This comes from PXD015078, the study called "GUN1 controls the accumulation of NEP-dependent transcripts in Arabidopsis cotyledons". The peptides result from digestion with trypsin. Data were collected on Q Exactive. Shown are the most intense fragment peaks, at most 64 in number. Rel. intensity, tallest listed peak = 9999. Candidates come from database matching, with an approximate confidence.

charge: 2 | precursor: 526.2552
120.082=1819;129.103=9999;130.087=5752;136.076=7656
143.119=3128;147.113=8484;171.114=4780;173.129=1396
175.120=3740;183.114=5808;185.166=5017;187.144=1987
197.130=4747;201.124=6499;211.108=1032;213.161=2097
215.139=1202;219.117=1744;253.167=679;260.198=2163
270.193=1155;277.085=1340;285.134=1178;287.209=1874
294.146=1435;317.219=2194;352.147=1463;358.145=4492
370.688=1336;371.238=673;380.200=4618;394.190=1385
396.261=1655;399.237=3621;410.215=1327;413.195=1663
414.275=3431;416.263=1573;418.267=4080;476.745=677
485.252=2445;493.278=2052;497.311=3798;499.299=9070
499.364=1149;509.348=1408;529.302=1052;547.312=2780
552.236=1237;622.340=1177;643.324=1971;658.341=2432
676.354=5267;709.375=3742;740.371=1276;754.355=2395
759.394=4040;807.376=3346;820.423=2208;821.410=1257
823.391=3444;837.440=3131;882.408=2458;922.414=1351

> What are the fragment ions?
147.113 (y1+); 260.198 (y2+); 317.219 (y3+); 418.267 (y4+); 547.312 (y5+); 676.354 (y6+); 823.391 (y7+); 129.103 (y1-H2O+); 130.087 (y1-NH3+); 529.302 (y5-H2O+); 658.341 (y6-H2O+); 759.394 (y7-CH4SO+); 211.108 (b2-H2O+); 358.145 (b3-H2O+); 201.124 (a2+)

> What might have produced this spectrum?
EVM[Oxidation]EETGLK [0.99]